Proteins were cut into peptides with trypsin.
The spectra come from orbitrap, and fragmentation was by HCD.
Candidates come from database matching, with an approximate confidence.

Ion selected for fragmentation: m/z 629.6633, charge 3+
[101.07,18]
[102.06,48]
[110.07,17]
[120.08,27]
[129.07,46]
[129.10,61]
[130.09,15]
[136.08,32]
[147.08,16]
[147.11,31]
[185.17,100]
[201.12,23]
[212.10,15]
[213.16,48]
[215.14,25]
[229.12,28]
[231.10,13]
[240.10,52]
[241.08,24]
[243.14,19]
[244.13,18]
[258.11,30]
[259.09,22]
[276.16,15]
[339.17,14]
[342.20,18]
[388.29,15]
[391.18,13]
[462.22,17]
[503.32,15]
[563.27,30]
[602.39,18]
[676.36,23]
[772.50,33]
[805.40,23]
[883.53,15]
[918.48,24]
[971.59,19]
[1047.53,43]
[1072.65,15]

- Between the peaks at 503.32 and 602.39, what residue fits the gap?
  Peak-to-peak difference 99.07; matches valine (V), residue mass 99.07.

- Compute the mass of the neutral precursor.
  1885.968 Da. Working: subtract the proton mass 1.00728 from the m/z, then multiply by 3.

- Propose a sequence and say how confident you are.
  1. EQVEEEATAQGIVDKIK (high, 99%)

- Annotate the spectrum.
  101.07 -> imm(Q), 102.06 -> a1, 129.10 -> y1-H2O, 130.09 -> y1-NH3, 147.11 -> y1, 240.10 -> b2-H2O, 241.08 -> b2-NH3, 244.13 -> internal ATA, 258.11 -> b2, 339.17 -> b3-H2O, 388.29 -> y3, 503.32 -> y4, 602.39 -> y5, 772.50 -> y7, 805.40 -> b15-H2O++, 883.53 -> y8-NH3, 971.59 -> y9, 1072.65 -> y10

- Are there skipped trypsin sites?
  1 in total, after K15.